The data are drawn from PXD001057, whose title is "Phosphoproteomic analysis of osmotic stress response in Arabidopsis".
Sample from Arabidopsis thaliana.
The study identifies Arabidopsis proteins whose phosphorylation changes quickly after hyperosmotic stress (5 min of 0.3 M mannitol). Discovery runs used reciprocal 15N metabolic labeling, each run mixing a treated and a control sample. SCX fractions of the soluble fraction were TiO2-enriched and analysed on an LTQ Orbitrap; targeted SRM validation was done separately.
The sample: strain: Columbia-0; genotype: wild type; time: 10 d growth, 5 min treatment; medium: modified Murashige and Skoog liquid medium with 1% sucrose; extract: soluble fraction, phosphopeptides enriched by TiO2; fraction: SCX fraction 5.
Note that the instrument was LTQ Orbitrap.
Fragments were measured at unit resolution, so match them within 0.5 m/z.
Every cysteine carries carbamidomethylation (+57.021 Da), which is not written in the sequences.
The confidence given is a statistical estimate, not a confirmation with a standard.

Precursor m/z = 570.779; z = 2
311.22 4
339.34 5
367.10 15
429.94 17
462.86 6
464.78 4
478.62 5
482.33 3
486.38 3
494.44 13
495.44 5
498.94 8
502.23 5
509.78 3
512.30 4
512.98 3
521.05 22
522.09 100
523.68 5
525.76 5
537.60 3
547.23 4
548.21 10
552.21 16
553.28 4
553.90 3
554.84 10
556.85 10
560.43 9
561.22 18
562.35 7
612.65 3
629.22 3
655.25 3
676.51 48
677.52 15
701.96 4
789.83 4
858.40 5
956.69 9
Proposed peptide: AIS(+79.97)LPSM(+15.99)AVR
Posterior probability: 99%
PTMs: phosphorylation on S3 and oxidation on M7 | Theoretical neutral mass: 1139.5410 Da | Bonds covered: 2 of 9 | Neutral mass: 1139.543 Da | Order not fixed by the main ion series: A1-I2, S3-L4, P5-R10
Interpreted peaks: parent-H3PO4++ = 522.09, y6 = 676.51, y8-H3PO4++ = 429.94, y6 isotope = 677.52, b4-H3PO4 = 367.10, y8 = 956.69, y8-H3PO4 = 858.40, y9-H3PO4++ = 486.38